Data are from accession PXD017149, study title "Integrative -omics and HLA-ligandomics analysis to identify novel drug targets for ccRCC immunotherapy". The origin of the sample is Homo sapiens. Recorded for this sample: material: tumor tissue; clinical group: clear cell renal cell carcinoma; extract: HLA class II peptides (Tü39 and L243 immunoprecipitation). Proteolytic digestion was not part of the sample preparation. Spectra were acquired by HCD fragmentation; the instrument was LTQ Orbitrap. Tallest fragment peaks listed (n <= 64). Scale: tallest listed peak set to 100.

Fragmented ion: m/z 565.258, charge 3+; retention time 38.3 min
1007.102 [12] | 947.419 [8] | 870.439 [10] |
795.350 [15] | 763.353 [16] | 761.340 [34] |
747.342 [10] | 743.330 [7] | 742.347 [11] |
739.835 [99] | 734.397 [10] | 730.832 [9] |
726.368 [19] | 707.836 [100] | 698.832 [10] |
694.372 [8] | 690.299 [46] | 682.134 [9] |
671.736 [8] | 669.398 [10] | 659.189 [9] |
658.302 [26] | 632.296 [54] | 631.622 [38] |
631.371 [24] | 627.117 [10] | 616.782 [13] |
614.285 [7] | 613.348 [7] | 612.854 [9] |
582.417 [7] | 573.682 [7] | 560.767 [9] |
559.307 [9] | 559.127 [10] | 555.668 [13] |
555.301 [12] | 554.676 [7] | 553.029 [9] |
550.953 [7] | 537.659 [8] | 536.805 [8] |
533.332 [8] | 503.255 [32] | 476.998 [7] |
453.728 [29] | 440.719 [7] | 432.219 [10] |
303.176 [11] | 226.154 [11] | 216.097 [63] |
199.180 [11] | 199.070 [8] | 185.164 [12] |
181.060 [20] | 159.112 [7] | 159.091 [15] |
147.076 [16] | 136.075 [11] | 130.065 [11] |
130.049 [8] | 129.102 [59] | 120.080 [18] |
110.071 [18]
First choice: SQVM[+15.9949]REWEEAERQ
Conf.: confident
Modifications: oxidation on M4; Formula: C69H108N22O26S; Explained intensity: 52%; Bond coverage: 10 of 12; Protein: Amyloid-beta precursor protein (APP, P05067); Residues: 407-419; Neutral mass: 1692.752 Da
Peak assignments:
707.836 → y11-64^2
739.835 → y11^2
216.097 → b2
632.296 → y5
690.299 → y10^2
761.340 → y6
503.255 → y4
658.302 → y10-64^2
147.076 → y1
795.350 → y12-17^2
159.091 → imm W
616.782 → y9^2
303.176 → y2
747.342 → b6
432.219 → y3
730.832 → y11-18^2
947.419 → y7
130.049 → y1-17
199.070 → b2-17
614.285 → y5-18
743.330 → y6-18